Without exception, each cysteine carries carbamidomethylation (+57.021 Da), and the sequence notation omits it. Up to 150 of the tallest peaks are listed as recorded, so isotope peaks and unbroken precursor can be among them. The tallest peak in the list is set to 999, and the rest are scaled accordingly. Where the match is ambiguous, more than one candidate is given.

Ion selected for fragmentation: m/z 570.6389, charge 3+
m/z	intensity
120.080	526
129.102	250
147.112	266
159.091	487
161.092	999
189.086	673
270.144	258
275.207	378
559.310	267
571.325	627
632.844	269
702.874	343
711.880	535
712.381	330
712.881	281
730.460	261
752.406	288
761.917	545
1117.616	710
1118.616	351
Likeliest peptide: TSVGTFGSGWGWLVKK
Estimated confidence: 90%
Other contenders: none
Chemical formula: C81H120N20O21
Theoretical neutral mass: 1708.8937 Da
Error: +0.7 ppm
Intensity explained: 86%
Bond coverage: 7 of 15
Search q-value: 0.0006
Order taken from the database: T1-S2, G4-T5, G7-W10, G11-V14
Labelled peaks: 120.080 = imm. F, 129.102 = y1-H2O, 147.112 = y1, 159.091 = imm. W, 161.092 = a2, 189.086 = b2, 270.144 = b3-H2O, 275.207 = y2, 559.310 = y10++, 632.844 = y11++, 702.874 = y13-H2O++, 711.880 = y13++, 712.381 = y13++ isotope, 712.881 = y13++ 2nd isotope, 730.460 = y6, 752.406 = y14-H2O++, 1117.616 = y10, 1118.616 = y10 isotope

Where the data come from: enzyme=trypsin. Run on Orbitrap Astral.